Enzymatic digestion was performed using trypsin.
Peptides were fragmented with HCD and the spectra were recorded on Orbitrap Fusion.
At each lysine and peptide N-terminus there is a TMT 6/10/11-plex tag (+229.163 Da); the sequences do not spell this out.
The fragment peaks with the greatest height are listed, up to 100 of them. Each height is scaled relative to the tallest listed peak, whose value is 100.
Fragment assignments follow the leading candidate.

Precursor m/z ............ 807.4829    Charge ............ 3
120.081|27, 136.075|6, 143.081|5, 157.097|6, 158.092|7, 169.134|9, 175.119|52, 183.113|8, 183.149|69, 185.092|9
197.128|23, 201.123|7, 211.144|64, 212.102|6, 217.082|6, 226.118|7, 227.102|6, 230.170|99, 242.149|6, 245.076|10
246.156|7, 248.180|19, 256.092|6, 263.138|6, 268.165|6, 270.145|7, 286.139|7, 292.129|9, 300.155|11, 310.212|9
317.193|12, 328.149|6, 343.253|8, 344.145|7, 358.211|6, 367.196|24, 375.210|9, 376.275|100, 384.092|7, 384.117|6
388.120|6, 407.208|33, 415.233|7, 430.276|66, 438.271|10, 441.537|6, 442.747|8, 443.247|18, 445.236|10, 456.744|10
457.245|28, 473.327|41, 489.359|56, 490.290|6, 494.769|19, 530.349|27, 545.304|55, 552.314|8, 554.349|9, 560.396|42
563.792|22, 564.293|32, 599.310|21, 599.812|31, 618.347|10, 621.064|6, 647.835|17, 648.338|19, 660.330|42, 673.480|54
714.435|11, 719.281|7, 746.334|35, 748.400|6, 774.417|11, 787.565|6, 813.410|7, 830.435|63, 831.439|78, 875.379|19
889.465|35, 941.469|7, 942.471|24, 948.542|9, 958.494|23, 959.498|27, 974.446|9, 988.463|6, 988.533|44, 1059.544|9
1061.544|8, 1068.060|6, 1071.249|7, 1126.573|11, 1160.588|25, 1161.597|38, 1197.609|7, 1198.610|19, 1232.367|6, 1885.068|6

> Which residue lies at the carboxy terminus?
Lysine, i.e. K.

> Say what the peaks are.
| m/z | ion |
|---|---|
| 376.275 | y(1) +K |
| 489.359 | y(2) +I |
| 560.396 | y(3) +A |
| 673.480 | y(4) +L |
| 343.253 | b(1) +I |
| 490.290 | b(2) +M[+15.9949] |
| 813.410 | b(5) +HGE |
| 407.208 | b(5)^2 |
| 456.744 | b(6)^2 +V |
| 1126.573 | b(8) +VD |
| 563.792 | b(8)^2 |
| 1197.609 | b(9) +A |
| 599.310 | b(9)^2 |
| 647.835 | b(10)^2 +P |
| 230.170 | tag ion |
| 648.338 | b(10)^2 isotope |

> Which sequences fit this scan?
IM[+15.9949]HGEVVDAPVLQILAIK (0.99)

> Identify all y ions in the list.
y1, y2, y3 and y4.

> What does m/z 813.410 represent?
m/z 813.410 is b(5): the first 5 residues (IMHGE), charge 1+.

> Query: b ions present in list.
b1, b2, b5, b6, b8, b9 and b10.

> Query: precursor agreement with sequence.
The expected m/z is 807.4832, making the error -0.4 ppm.